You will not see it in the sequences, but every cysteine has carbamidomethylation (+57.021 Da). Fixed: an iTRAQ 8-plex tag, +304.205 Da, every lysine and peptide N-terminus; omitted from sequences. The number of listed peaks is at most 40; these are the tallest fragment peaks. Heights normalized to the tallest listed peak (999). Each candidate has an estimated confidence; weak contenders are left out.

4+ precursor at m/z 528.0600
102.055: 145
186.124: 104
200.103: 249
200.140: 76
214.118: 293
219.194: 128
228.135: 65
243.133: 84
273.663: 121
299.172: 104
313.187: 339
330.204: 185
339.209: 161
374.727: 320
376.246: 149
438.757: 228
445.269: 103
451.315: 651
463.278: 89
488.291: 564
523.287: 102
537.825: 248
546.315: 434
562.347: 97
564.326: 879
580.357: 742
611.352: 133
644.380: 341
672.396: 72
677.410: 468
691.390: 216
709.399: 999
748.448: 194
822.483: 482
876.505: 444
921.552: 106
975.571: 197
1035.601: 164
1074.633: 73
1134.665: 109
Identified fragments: Imm-E at 102.055; int(VN-CO) at 186.124; int(AQ) at 200.103; int(QV-CO) at 200.140; int(VN) at 214.118; int(QV) at 228.135; int(LE) at 243.133; int(AQV) at 299.172; int(IAQ) at 313.187; b1 at 376.246; b2-H2O at 445.269; y1 at 451.315; b2 at 463.278; b3-H2O at 546.315; y2-H2O at 562.347; b3 at 564.326; y2 at 580.357; y9-H2O^2 at 672.396; b4 at 677.410; y3-H2O at 691.390; y3 at 709.399; b5 at 748.448; y4 at 822.483; b6 at 876.505; y5 at 921.552; b7 at 975.571; y6 at 1035.601; b8 at 1074.633; y7 at 1134.665
Proposed sequence: ASTIAQVVNVLEEK
Confidence: confident, 99%
Elemental formula: C79[13C]14H161N23[15N]2O29
Mass error: -9.2 ppm
Share of listed intensity explained: 76%
Protein: ATP synthase subunit alpha, chloroplastic (atpA, A0T0F1)
Position in protein: 203-216
Taxon: Phaeodactylum tricornutum
Precursor neutral mass: 2108.211 Da

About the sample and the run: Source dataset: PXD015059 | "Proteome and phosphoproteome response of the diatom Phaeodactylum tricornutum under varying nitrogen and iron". Material from Phaeodactylum tricornutum was analysed. Trypsin digestion, iTRAQ 8-plex labelling, fractionation, IMAC phosphopeptide enrichment for phospho runs, LC-MS/MS on LTQ Orbitrap Velos or Velos Pro. Conditions of this sample: material: cells. The protein sample was treated with trypsin for digestion. Which instrument? LTQ Orbitrap Velos.